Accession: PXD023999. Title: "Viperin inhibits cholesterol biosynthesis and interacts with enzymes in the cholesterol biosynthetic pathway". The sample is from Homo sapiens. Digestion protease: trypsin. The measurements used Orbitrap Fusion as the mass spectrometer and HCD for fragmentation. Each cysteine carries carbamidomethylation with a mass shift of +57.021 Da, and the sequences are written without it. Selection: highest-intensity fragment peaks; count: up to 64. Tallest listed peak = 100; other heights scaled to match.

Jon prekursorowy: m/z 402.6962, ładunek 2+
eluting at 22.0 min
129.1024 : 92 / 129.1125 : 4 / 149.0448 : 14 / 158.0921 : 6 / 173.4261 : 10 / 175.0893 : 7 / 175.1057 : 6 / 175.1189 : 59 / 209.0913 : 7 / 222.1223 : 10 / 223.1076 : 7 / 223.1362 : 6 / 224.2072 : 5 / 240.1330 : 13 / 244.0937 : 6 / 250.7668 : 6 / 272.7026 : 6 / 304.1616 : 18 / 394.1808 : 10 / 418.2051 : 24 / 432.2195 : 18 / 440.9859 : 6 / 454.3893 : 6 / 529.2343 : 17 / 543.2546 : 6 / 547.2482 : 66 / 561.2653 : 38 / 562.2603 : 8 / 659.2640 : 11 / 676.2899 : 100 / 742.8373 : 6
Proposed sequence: KDEAGER [99%]
Modified residues: none; Molecular formula: C31H53N11O14; Calculated mass: 803.3773 Da; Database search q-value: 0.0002; From protein: Polyamine-modulated factor 1-binding protein 1 (PMFBP1, Q8TBY8); Organism: Homo sapiens; Precursor neutral mass: 803.378 Da
Peak assignments:
129.1024 : 92 <unassigned> / 129.1125 : 4 <immonium R> / 149.0448 : 14 <unassigned> / 158.0921 : 6 <y1-NH3> / 173.4261 : 10 <unassigned> / 175.0893 : 7 <unassigned> / 175.1057 : 6 <unassigned> / 175.1189 : 59 <y1> / 209.0913 : 7 <unassigned> / 222.1223 : 10 <unassigned> / 223.1076 : 7 <unassigned> / 223.1362 : 6 <unassigned> / 224.2072 : 5 <unassigned> / 240.1330 : 13 <unassigned> / 244.0937 : 6 <unassigned> / 250.7668 : 6 <unassigned> / 272.7026 : 6 <unassigned> / 304.1616 : 18 <y2> / 394.1808 : 10 <parent-NH3^2+> / 418.2051 : 24 <unassigned> / 432.2195 : 18 <y4> / 440.9859 : 6 <unassigned> / 454.3893 : 6 <unassigned> / 529.2343 : 17 <unassigned> / 543.2546 : 6 <y5-H2O> / 547.2482 : 66 <unassigned> / 561.2653 : 38 <y5> / 562.2603 : 8 <unassigned> / 659.2640 : 11 <y6-NH3> / 676.2899 : 100 <y6> / 742.8373 : 6 <unassigned>